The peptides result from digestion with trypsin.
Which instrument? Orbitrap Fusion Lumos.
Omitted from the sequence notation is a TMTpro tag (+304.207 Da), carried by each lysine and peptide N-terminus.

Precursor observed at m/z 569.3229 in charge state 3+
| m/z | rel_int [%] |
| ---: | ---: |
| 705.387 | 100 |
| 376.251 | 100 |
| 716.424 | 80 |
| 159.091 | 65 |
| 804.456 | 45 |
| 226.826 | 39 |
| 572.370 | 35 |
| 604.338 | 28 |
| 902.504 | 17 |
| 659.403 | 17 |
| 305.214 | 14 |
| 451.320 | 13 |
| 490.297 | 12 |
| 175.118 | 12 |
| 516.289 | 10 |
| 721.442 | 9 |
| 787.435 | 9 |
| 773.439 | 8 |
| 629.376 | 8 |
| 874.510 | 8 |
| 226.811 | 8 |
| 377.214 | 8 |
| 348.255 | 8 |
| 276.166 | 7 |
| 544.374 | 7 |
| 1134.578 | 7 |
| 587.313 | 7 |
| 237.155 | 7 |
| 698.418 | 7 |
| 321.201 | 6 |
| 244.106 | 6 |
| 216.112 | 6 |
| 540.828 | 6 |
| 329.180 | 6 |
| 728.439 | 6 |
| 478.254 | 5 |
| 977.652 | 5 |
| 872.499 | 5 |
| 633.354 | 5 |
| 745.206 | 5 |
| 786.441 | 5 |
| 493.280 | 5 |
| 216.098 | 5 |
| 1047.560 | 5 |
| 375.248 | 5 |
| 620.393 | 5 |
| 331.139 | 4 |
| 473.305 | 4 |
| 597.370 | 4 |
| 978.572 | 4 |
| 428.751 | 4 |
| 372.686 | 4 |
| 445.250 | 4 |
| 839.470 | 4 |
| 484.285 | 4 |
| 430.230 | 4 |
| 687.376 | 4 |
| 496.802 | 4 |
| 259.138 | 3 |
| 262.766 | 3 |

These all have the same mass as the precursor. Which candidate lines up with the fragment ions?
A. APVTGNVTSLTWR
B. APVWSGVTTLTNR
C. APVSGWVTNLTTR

APVSGWVTNLTTR, choice C. Match counts for b and y ions: 5 for A, 9 for B and 15 for C.

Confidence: near certain
Peak labels:
- 175.12: y1
- 276.17: y2
- 377.21: y3
- 490.30: y4
- 604.34: y5
- 705.39: y6
- 804.46: y7
- 1047.56: y9
- 1134.58: y10
- 376.25: b1
- 473.31: b2
- 572.37: b3
- 659.40: b4
- 716.42: b5
- 902.50: b6
- 259.14: y2-NH3
- 587.31: y5-NH3
- 687.38: y6-H2O
- 786.44: y7-H2O
- 787.44: y7-NH3
- 698.42: b5-H2O
- 348.26: a1
- 544.37: a3
- 874.51: a6
- 216.10: int(TN)
- 216.11: int(GW-CO)
- 244.11: int(GW)
- 329.18: int(TNL)
- 331.14: int(SGW)
- 430.23: int(TNLT)
- 159.09: immonium W
- 305.21: cleaved tag